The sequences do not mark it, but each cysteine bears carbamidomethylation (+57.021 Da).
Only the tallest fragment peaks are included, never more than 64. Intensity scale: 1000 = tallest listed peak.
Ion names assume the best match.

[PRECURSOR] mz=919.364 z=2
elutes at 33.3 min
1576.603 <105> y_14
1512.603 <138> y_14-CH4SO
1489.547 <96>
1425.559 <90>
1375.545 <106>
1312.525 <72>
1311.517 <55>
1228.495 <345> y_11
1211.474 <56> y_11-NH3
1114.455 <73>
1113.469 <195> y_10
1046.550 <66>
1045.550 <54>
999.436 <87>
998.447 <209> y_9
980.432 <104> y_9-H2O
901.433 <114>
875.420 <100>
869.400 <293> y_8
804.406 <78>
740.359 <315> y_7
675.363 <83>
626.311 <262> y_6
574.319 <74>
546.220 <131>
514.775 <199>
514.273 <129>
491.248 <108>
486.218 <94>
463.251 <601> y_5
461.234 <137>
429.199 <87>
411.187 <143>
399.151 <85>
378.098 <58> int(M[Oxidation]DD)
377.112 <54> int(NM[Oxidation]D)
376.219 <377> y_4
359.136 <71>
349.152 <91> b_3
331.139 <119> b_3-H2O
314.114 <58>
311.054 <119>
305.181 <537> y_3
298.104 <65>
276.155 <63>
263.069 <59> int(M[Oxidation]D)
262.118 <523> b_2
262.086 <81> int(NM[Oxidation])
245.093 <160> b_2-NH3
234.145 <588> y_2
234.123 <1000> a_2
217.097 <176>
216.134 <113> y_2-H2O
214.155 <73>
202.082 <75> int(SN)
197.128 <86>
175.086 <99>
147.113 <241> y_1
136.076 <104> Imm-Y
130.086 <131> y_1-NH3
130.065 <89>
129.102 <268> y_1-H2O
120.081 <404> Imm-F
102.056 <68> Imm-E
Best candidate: NFSNM[Oxidation]DDEENYSAASK
Estimated probability: 99%
Modified residues: oxidation on M5
Molecular formula: C74H108N20O33S
Theoretical neutral mass: 1836.7108 Da
Explained intensity: 71%
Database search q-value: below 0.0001
Protein: Centromere/kinetochore protein zw10 homolog (ZW10, O43264)

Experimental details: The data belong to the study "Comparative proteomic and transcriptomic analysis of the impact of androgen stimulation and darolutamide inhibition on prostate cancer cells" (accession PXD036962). The analysed material came from Homo sapiens. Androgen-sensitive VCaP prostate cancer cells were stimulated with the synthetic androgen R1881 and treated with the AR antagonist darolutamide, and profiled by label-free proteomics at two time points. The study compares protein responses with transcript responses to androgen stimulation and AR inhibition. The sample: strain: VCaP; material: prostate cancer cell line. Enzyme: trypsin. Precursors were fragmented using HCD; instrument: Q Exactive Plus.